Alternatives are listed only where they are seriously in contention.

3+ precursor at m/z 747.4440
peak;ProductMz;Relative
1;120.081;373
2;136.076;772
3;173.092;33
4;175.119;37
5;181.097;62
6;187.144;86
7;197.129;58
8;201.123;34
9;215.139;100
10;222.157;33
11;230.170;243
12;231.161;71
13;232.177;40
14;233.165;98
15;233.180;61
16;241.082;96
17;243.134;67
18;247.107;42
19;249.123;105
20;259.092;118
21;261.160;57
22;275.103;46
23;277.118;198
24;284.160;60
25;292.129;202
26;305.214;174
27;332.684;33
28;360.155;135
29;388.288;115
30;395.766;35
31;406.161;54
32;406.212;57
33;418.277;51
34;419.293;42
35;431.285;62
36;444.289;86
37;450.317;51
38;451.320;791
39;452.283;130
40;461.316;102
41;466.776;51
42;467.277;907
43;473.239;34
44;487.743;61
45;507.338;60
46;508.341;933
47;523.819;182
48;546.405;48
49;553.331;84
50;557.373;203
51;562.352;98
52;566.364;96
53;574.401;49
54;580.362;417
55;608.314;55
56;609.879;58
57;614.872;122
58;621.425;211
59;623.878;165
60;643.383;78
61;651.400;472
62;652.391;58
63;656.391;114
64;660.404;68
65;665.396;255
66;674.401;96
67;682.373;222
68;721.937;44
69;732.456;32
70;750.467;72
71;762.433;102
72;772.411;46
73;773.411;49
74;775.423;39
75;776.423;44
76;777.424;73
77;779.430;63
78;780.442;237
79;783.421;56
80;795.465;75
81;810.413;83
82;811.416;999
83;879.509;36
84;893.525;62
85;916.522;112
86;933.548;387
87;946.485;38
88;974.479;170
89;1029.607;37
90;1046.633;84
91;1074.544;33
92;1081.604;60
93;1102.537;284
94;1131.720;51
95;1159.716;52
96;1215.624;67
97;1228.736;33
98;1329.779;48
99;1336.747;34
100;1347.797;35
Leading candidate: (tmtpro)-RIPFDLLSTLEAEK(tmtpro)
Confidence: 0.99
Formula: C90[13C]14H172N20[15N]4O29; Monoisotopic mass: 2239.3073 Da; Precursor error: +1.3 ppm; Share of listed intensity explained: 47%; Bonds covered: 11 of 13; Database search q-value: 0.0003; Source protein: Rho GTPase-activating protein 5 (Arhgap5, A6HBI5); Protein positions: 399-412; Protein's organism: Rattus norvegicus; Observed mass: 2239.310 Da; Stretches of unproven order: P3-D5
Matched peaks: {"120.081": "imm F", "187.144": "internal TL-CO", "197.129": "internal TL-H2O", "201.123": "internal LS", "215.139": "internal TL", "231.161": "b1++", "243.134": "internal LE", "305.214": "cleaved tag", "360.155": "internal PFD", "451.320": "y1", "461.316": "b1", "467.277": "b5++", "473.239": "internal IPFD", "523.819": "b6++", "546.405": "a2", "557.373": "b2-NH3", "562.352": "y2-H2O", "574.401": "b2", "580.362": "y2", "614.872": "b8-H2O++", "623.878": "b8++", "651.400": "y3", "665.396": "b9-H2O++", "674.401": "b9++", "721.937": "b10-H2O++", "762.433": "y4-H2O", "780.442": "y4", "795.465": "b11++", "893.525": "y5", "916.522": "b5-NH3", "933.548": "b5", "1029.607": "b6-NH3", "1046.633": "b6", "1081.604": "y7", "1131.720": "a7", "1159.716": "b7", "1228.736": "b8-H2O", "1329.779": "b9-H2O", "1347.797": "b9"}

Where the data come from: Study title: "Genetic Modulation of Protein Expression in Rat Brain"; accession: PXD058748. Sampled organism(s): Rattus norvegicus. Recorded for this sample: material: whole brain. Enzymatic digestion was performed using trypsin. Measured on Orbitrap Fusion (HCD).